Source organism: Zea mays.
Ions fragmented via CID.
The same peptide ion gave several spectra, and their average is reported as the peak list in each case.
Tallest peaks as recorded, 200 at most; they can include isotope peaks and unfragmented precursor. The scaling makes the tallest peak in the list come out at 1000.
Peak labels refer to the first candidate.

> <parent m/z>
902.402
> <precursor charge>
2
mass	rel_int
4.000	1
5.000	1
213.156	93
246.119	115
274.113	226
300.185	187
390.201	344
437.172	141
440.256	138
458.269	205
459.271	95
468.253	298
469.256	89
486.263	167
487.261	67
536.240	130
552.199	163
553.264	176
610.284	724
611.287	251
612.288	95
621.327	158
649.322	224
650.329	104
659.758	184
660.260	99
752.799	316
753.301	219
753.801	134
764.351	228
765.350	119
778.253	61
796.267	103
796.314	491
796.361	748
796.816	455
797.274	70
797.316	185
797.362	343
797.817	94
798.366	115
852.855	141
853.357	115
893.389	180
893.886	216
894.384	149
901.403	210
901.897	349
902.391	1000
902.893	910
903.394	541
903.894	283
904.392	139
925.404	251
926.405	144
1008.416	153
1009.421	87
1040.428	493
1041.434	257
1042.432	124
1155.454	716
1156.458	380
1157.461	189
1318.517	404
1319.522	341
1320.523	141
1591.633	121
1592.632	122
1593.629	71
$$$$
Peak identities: 390.201 y(3) +SQR, 553.264 y(4) +Y, 610.284 y(5) +G, 796.361 y(6) +W, 925.404 y(7) +E, 1040.428 y(8) +N[+0.9840], 1155.454 y(9) +D, 1318.517 y(10) +Y, 659.758 y(10)++, 752.799 y(11)++ +W, 1591.633 y(12) +S, 796.314 y(12)++, 852.855 y(13)++ +I, 213.156 b(2) +VI, 300.185 b(3) +S, 486.263 b(4) +W, 649.322 b(5) +Y, 764.351 b(6) +D, 1008.416 b(8) +N[+0.9840]E, 536.240 y(4)-NH3, 468.253 b(4)-H2O, 458.269 a(4), 621.327 a(5), 893.389 precursor-H2O++, 902.391 precursor++, 246.119 int. SW-CO, 274.113 int. SW, 437.172 int. SWY, 552.199 int. SWYD, 459.271 a(4) M+1, 469.256 b(4)-H2O M+1, 487.261 b(4) M+1, 611.287 y(5) M+1, 612.288 y(5) M+2, 650.329 b(5) M+1, 660.260 y(10)++ M+1, 753.301 y(11)++ M+1, 753.801 y(11)++ M+2, 765.350 b(6) M+1, 796.816 y(12)++ M+1, 797.316 y(12)++ M+2, 797.817 y(12)++ M+3, 853.357 y(13)++ M+1, 893.886 precursor-H2O++ M+1, 894.384 precursor-H2O++ M+2, 902.893 precursor++ M+1, 903.394 precursor++ M+2, 903.894 precursor++ M+3, 926.405 y(7) M+1, 1009.421 b(8) M+1, 1041.434 y(8) M+1, 1042.432 y(8) M+2, 1156.458 y(9) M+1, 1157.461 y(9) M+2, 1319.522 y(10) M+1, 1320.523 y(10) M+2, 1592.632 y(12) M+1, 1593.629 y(12) M+2
Best match: VISWYDN[+0.9840]EWGYSQR
Confidence: almost certain
Mods: deamidation on N7; Elemental formula: C83H110N20O26; Backbone bonds with an ion: 11 of 13; Protein match: Glyceraldehyde-3-phosphate dehydrogenase A, chloroplastic (GAPA, P09315); Species: Zea mays